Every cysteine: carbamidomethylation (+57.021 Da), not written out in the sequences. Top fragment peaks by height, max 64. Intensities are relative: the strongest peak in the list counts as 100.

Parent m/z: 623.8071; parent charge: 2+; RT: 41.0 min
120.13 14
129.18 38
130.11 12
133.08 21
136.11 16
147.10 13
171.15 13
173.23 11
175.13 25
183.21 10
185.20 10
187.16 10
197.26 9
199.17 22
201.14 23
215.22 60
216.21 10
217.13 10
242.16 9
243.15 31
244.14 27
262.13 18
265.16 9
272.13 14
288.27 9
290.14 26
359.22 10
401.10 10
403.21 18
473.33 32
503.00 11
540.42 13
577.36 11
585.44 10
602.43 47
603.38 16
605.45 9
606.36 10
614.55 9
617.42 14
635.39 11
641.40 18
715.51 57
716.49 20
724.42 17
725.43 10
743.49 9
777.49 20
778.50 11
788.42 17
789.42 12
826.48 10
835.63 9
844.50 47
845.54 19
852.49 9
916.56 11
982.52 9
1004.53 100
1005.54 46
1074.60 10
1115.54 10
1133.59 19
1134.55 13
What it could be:
#1 LECELENALR, 0.99
Modifications: only the fixed ones
Formula: C51H87N15O19S
Mass error: -2.2 ppm
Matched intensity: 50%
Cleavages seen: 9 of 9
Protein: Uncharacterized protein (A0A913XQA7)
Residues: 332-341
Precursor neutral mass: 1245.600 Da
Order not shown by the fragments: none
Ion assignments:
mz,ion
175.13,y1
288.27,y2
359.22,y3
473.33,y4
602.43,y5
715.51,y6
844.50,y7
1004.53,y8
503.00,y8++
1133.59,y9
243.15,b2
403.21,b3
826.48,y7-H2O
1115.54,y9-H2O
215.22,a2
603.38,y5 isotope
716.49,y6 isotope
845.54,y7 isotope
1005.54,y8 isotope
1134.55,y9 isotope

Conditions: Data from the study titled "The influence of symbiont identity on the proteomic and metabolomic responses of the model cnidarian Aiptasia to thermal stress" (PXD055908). Taxon: Exaiptasia diaphana. Proteins were digested with trypsin. Tandem mass spectra were obtained on Orbitrap Fusion Lumos by means of HCD fragmentation. Fragment tolerance: 0.5 m/z.